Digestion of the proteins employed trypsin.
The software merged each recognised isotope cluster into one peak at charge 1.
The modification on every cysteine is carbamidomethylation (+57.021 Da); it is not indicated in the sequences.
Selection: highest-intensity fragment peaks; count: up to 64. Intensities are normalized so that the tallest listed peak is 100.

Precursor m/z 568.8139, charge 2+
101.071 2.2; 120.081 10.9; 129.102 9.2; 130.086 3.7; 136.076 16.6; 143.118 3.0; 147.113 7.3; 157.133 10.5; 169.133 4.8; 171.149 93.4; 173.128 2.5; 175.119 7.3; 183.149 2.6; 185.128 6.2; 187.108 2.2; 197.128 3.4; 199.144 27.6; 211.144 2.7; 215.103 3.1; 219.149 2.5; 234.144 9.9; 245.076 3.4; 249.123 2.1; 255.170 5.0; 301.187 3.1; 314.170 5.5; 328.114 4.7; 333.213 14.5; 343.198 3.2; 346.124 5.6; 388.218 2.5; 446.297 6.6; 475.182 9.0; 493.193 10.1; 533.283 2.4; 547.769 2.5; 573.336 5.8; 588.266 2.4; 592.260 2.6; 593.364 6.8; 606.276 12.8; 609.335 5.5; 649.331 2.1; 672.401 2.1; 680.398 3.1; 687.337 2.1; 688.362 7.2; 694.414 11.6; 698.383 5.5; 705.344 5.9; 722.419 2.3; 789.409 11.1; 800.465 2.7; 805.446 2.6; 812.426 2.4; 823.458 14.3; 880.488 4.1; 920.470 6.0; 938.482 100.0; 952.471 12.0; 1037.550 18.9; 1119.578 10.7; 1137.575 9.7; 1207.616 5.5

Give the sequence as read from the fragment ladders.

Precursor (2+) at m/z 568.8139: neutral mass 1135.613 Da.

y-ion series, C-terminus onward, starting at 19.018 (water plus a proton):
y1 147.113: +128.095 = K
y2 234.144: +87.031 = S
y3 333.213: +99.069 = V
y4 446.297: +113.084 = L/I
y5 593.364: +147.067 = F
y6 694.414: +101.050 = T
y7 823.458: +129.044 = E
y8 938.482: +115.024 = D
y9 1037.550: +99.068 = V
Taking the last y ion from MH+ leaves 99.07 = V

b ladder, read from the N-terminal end, beginning with a proton (1.007):
b2 199.144: +198.137 = perhaps V + V
b3 314.170: +115.026 = D

The match is the peptide VVDETFIVSK. Its calculated mass is 1135.612 Da. Caveat: nothing in these steps tells L from I.

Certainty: very strong, 99%
Matched peaks: {"y8": 938.48, "a2": 171.15, "b2": 199.14, "y9": 1037.55, "y3": 333.21, "y7": 823.46, "y6": 694.41, "imm(F)": 120.08, "internal DETF": 493.19, "y2": 234.14, "y1-H2O": 129.10, "y1": 147.11, "y5": 593.36, "y4": 446.30, "y8-H2O": 920.47, "internal DET": 346.12, "b3": 314.17, "internal DET-H2O": 328.11, "y1-NH3": 130.09, "internal DE": 245.08, "internal VD": 215.10, "y7-H2O": 805.45, "internal VS": 187.11, "internal TF": 249.12}